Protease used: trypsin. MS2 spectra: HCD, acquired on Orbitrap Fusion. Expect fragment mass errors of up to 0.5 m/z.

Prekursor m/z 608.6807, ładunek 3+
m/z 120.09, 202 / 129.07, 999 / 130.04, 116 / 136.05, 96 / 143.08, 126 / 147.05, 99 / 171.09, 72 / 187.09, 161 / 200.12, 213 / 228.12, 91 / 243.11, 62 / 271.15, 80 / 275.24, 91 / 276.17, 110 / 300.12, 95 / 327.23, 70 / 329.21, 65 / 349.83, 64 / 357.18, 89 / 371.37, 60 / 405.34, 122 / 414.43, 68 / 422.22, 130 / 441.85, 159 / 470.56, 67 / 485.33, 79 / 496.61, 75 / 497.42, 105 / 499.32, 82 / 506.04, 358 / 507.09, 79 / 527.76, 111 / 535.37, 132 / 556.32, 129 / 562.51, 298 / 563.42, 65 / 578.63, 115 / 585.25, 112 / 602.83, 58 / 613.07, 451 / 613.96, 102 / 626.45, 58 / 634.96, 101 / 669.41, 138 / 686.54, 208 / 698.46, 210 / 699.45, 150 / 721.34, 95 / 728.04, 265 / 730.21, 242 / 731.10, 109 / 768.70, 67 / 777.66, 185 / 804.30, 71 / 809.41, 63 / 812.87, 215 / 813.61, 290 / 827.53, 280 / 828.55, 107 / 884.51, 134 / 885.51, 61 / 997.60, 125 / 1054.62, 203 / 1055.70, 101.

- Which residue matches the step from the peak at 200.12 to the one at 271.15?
  Between the peaks lies a gap of 71.03, matching alanine (A), for which the residue mass is 71.04.

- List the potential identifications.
  AKAVGELTGGIEYLFKK, 99%

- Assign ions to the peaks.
  120.09 -> imm. F; 129.07 -> y1-H2O; 136.05 -> imm. Y; 147.05 -> y1; 200.12 -> b2; 243.11 -> a3; 271.15 -> b3; 275.24 -> y2; 349.83 -> y5++; 422.22 -> y3; 499.32 -> y8++ or b11++; 527.76 -> y9++; 535.37 -> y4; 556.32 -> b6; 578.63 -> y10++; 585.25 -> y16+++; 602.83 -> parent-H2O+++; 634.96 -> y11++; 669.41 -> b7; 698.46 -> y5; 728.04 -> y13++; 777.66 -> y14++; 812.87 -> y15++; 827.53 -> y6 or b9; 884.51 -> b10; 885.51 -> b10 isotope; 997.60 -> y8 or b11; 1054.62 -> y9; 1055.70 -> y9 isotope

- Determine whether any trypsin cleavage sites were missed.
  2, namely after K2 and K16.

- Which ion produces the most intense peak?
  The peak at m/z 129.07 belongs to y1-H2O, i.e. the last residue (K), charge 1+ after loss of water.

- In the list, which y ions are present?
  y1, y2, y3, y4, y5, y9, y10, y11, y13, y14, y15 and y16.